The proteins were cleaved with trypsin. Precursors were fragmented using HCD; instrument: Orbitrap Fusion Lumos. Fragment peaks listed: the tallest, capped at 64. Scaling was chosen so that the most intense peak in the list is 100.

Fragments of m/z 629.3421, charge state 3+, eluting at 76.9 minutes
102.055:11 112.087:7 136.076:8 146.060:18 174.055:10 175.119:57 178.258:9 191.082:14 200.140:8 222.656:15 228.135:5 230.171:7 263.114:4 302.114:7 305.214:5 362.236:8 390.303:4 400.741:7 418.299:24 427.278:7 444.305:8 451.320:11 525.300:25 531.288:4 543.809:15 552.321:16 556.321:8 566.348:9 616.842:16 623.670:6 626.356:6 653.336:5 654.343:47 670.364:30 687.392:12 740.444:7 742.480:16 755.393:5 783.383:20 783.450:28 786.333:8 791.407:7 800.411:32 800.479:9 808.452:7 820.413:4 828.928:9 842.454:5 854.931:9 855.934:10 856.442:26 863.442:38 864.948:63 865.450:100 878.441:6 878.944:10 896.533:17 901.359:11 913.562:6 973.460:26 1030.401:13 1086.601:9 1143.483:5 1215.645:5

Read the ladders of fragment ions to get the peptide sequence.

Charge 3+ and m/z 629.3421 put the neutral mass of the precursor at 1885.004 Da.

Take water plus a proton (19.018) as the start and read the y series from the C-terminus:
y1 175.119: +156.101 = R
y3 444.305: +269.186 = a mass that would fit L/I + R
y5 687.392: +243.087 = a mass that would fit D + Q, or E + N, or G + W
y6 800.479: +113.087 = L/I
y7 913.562: +113.083 = L/I
Delta mass, final y ion to intact peptide (MH+): 972.45 = an open gap

The b series is read from the N-terminus and starts from a proton (1.007):
b1 362.236: +361.229 = G with the terminal +304.21
b2 525.300: +163.064 = Y
b3 654.343: +129.043 = E
b4 783.383: +129.040 = E
b5 973.460: +190.077 = W(+3.99)

Result: (tmtpro)-GYEEW(kyn)LL(243.087 Da)(269.186 Da)R, incomplete where a mass is shown. Leu and Ile weigh the same, so both are written L.

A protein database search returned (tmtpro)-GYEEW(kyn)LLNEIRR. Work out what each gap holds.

- NE: calculated 243.086, observed 243.087
- IR: calculated 269.185, observed 269.186
Total: 1885.002 Da calculated, 1885.004 Da from the precursor.

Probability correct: 90%
Annotation: 102.06 -> imm E | 112.09 -> imm R-17 | 136.08 -> imm Y | 175.12 -> y1 | 200.14 -> int. LN-28 | 222.66 -> y3^2 | 228.14 -> int. LN | 305.21 -> whole tag | 362.24 -> b1 | 400.74 -> y6^2 | 427.28 -> y3-17 | 444.31 -> y3 | 525.30 -> b2 | 543.81 -> y8-17^2 | 552.32 -> y8^2 | 556.32 -> y4-17 | 616.84 -> y9^2 | 623.67 -> precursor-17^3 | 654.34 -> b3 | 670.36 -> y5-17 | 687.39 -> y5 | 755.39 -> a4 | 783.38 -> b4 | 783.45 -> y6-17 | 800.48 -> y6 | 896.53 -> y7-17 | 913.56 -> y7 | 973.46 -> b5 | 1086.60 -> y8-17 | 1215.65 -> y9-17